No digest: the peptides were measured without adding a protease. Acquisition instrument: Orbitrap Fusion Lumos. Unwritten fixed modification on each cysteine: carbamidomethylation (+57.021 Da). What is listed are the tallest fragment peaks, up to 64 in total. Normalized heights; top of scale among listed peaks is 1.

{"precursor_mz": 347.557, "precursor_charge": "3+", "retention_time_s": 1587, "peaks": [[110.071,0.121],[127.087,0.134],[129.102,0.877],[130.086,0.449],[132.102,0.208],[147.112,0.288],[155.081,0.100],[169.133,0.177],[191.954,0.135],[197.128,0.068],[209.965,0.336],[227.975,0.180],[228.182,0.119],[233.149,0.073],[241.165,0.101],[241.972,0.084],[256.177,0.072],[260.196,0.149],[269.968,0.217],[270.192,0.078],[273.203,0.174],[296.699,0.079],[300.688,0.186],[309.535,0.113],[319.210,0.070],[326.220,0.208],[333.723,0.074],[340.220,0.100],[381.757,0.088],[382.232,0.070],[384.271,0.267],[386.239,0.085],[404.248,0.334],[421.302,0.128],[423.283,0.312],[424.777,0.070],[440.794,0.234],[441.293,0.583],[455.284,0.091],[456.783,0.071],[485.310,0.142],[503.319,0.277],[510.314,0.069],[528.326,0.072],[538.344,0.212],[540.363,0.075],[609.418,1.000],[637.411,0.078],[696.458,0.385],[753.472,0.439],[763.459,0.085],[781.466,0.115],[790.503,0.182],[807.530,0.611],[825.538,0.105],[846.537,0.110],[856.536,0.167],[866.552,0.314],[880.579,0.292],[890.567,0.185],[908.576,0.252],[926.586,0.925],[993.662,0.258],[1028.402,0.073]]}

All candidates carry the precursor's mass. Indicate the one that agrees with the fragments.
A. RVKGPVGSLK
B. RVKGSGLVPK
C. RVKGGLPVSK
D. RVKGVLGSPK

RVKGPVGSLK, choice A.

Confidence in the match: very high, 99%
Explained peaks:
147.112,y1
260.196,y2
404.248,y4
503.319,y5
300.688,y6++
256.177,b2
384.271,b3
441.293,b4
538.344,b5
637.411,b6
319.210,b6++
781.466,b8
129.102,y1-H2O
130.086,y1-NH3
386.239,y4-H2O
485.310,y5-H2O
423.283,b4-H2O
763.459,b8-H2O
382.232,b8-H2O++
228.182,a2
609.418,a6
753.472,a8